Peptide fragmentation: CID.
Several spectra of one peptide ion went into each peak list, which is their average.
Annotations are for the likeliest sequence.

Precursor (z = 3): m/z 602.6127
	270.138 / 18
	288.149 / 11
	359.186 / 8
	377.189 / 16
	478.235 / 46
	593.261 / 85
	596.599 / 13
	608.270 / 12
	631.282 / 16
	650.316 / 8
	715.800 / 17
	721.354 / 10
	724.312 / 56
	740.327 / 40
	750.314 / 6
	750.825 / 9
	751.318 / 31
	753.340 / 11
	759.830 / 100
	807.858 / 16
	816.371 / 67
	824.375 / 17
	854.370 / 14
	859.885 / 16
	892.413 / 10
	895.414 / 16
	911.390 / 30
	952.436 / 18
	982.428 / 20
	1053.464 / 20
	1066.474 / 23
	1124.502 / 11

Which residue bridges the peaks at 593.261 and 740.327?
A difference of 147.066 is observed; it matches phenylalanine (F), residue mass 147.068.

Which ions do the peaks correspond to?
270.138 (b3-H2O), 288.149 (b3), 359.186 (b4), 377.189 (y3), 478.235 (y4), 593.261 (y5), 596.599 (p-H2O^3), 631.282 (y12^2), 715.800 (y14-NH3^2), 724.312 (y14^2), 740.327 (y6), 750.825 (b16^2), 751.318 (y15-NH3^2), 753.340 (b8), 759.830 (y15^2), 824.375 (b9), 854.370 (y7), 859.885 (y17^2), 895.414 (b10), 911.390 (y8), 952.436 (b11), 982.428 (y9), 1053.464 (y10), 1066.474 (b12), 1124.502 (y11)

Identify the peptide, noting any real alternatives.
- SSLAGEHAAAGNFDTAMR (confident)

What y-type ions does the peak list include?
y3, y4, y5, y6, y7, y8, y9, y10, y11, y12, y14, y15 and y17.

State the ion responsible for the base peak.
m/z 759.830 = y15^2; the last 15 residues (AGEHAAAGNFDTAMR), charge 2+.

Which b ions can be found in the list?
b3, b4, b8, b9, b10, b11, b12 and b16.

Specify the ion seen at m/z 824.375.
It is b9 at m/z 824.375: the first 9 residues (SSLAGEHAA), charge 1+.